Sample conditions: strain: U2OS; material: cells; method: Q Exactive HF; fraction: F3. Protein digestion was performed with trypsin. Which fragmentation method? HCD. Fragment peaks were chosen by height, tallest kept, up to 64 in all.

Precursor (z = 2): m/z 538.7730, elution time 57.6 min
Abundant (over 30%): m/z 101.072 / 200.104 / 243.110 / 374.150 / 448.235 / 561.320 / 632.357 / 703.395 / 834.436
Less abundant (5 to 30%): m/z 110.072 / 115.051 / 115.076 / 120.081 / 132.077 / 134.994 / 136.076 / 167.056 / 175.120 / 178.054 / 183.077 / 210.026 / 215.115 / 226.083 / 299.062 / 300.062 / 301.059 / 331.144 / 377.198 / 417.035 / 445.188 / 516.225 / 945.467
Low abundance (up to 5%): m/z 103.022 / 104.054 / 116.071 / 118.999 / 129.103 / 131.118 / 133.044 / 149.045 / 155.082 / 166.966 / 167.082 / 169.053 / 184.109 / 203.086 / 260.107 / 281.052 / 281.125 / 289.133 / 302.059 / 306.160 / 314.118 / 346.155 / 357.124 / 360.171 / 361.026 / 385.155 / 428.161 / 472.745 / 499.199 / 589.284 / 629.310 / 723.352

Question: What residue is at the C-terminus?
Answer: Arginine, R.

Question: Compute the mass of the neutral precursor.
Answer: The value is 1075.531 Da, the product of (m/z − 1.00728) and 2.

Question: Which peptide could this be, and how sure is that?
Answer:
  [+43.0058]-AQMAALAAMR - 0.99

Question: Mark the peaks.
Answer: 175.120 = y1 | 306.160 = y2 | 377.198 = y3 | 448.235 = y4 | 561.320 = y5 | 632.357 = y6 | 703.395 = y7 | 834.436 = y8 | 115.051 = b1 | 243.110 = b2 | 374.150 = b3 | 445.188 = b4 | 516.225 = b5 | 629.310 = b6 | 289.133 = y2-NH3 | 360.171 = y3-NH3 | 945.467 = y9-NH3 | 226.083 = b2-NH3 | 357.124 = b3-NH3 | 428.161 = b4-NH3 | 499.199 = b5-NH3 | 215.115 = a2 | 346.155 = a3 | 203.086 = internal MA | 260.107 = internal QM | 331.144 = internal QMA | 101.072 = Q immonium | 104.054 = M immonium

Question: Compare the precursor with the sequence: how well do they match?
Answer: Error +4.4 ppm vs. calculated m/z 538.7706.

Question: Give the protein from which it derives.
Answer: AT-rich interactive domain-containing protein 3A (ARID3A, Q99856), residues 57 to 66.

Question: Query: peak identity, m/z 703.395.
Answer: m/z: 703.395 | Ion: y7 | Description: the last 7 residues (AALAAMR), charge 1+